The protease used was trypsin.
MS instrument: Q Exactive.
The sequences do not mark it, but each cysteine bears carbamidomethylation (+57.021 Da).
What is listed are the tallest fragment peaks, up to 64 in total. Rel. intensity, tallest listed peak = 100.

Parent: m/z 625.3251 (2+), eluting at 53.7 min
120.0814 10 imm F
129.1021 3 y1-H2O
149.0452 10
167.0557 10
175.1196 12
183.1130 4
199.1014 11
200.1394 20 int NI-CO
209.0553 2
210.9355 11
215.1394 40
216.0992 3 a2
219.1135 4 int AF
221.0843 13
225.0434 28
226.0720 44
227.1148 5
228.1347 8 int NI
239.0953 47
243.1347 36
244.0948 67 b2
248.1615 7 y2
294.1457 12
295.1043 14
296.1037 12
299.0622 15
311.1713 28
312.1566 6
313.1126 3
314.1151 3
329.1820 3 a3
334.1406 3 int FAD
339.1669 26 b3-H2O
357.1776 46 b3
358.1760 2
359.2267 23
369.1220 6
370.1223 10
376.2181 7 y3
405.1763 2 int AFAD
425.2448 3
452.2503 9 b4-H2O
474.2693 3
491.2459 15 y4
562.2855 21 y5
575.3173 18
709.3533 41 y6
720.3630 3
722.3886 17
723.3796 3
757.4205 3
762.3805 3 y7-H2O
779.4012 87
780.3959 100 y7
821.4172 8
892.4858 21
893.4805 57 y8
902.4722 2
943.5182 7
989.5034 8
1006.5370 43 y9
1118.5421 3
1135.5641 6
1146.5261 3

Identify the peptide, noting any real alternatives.
ENILAFADQTK (99%)

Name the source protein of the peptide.
DNA polymerase I (polA, Q57FP8), residues 234 to 244.

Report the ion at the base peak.
The ion at m/z 780.3959 is y7, corresponding to the last 7 residues (AFADQTK), charge 1+.

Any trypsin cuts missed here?
Missed sites: 0.

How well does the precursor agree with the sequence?
The error is +0.5 ppm, given a calculated m/z of 625.3248.